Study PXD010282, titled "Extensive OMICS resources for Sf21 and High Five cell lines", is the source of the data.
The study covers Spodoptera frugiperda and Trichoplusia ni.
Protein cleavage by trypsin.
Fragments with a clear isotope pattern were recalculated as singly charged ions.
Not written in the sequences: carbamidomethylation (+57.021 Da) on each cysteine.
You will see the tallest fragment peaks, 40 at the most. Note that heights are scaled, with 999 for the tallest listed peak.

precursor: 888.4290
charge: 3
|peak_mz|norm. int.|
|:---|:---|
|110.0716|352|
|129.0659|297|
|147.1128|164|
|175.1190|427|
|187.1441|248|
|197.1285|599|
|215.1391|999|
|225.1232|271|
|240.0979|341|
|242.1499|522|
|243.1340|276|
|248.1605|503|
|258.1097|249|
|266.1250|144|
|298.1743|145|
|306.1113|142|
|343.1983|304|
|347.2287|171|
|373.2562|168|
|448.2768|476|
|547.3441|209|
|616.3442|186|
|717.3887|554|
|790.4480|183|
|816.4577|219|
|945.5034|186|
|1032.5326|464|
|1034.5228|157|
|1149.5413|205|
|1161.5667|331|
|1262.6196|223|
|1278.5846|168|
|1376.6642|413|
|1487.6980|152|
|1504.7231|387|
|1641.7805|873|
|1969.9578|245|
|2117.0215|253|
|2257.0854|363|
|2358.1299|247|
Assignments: 110.0716 = Imm-H, 129.0659 = b2+, 175.1190 = y1+, 187.1441 = internal LT-CO, 197.1285 = internal LT-H2O, 215.1391 = internal LT, 242.1499 = b3+, 266.1250 = internal HQ, 306.1113 = internal TGM(+15.99), 343.1983 = b4+, 373.2562 = y3+, 616.3442 = y5+, 717.3887 = y6+, 816.4577 = y7+, 945.5034 = y8+, 1032.5326 = y9+, 1161.5667 = y10+, 1262.6196 = y11+, 1376.6642 = y12+, 1487.6980 = y13-NH3+, 1504.7231 = y13+, 1641.7805 = y14+, 1969.9578 = y17+, 2117.0215 = y18+, 2257.0854 = y20-CH4SO+, 2358.1299 = y21-CH4SO+
Candidate peptides: {"GALTGM(+15.99)FSQIHQNTESEVTNEVVR": "99%"}
Calculated monoisotopic mass: 2662.2657 Da
Precursor error: -0.2 ppm
Share of listed intensity explained: 73%
Backbone bonds with an ion: 17 of 23
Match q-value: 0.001